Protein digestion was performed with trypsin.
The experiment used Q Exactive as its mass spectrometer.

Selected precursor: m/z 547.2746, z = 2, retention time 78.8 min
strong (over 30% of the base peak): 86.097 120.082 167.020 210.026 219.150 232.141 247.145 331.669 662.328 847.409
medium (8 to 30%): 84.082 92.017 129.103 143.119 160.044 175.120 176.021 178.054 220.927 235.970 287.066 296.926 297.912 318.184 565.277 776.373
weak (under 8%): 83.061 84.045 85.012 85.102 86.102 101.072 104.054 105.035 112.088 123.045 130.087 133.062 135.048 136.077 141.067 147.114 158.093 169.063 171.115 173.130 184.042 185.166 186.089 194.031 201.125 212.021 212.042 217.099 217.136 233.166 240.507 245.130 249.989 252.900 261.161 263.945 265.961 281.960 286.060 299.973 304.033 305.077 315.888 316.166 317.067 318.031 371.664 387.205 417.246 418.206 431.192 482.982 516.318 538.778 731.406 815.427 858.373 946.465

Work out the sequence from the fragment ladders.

At charge 2+, a precursor m/z of 547.2746 gives a neutral mass of 1092.535 Da.

Reading from the C-terminal end, the y series starts at water plus a proton (19.018):
y1 175.120: +156.102 = R
y2 232.141: +57.021 = G
y? 418.206: +186.065 = a gap that may be W, or A + D, or E + G (this step gives no order)
y? 565.277: +147.071 = F
y? 662.328: +97.051 = P
y? 776.373: +114.045 = N
y? 847.409: +71.036 = A
Difference between MH+ and the last y ion: 246.13 = a gap that may be F + V (this step gives no order)

With a proton (1.007) as the starting point, the b ladder from the N-terminus reads:
b2 247.145: +246.138 = a gap that may be F + V (this step gives no order)
b3 318.184: +71.039 = A

Together the steps give (246.138 Da)ANPF(186.065 Da)GR, with each open stretch written as its mass.

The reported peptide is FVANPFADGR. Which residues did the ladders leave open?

Gap 246.138 -> FV (246.137)
Gap 186.065 -> AD (186.064)
The peptide's calculated mass is 1092.535 Da.

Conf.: 0.99
What each peak is:
immonium R-NH3 112.088
immonium F 120.082
int VA-CO 143.119
y1-NH3 158.093
int VA 171.115
y1 175.120
int AN 186.089
int PF-CO 217.136
a2 219.150
y2 232.141
int PF 245.130
b2 247.145
int PFA 316.166
b3 318.184
y6^2 331.669
y4 418.206
int PFAD 431.192
y5 565.277
y6 662.328
y7 776.373
y8 847.409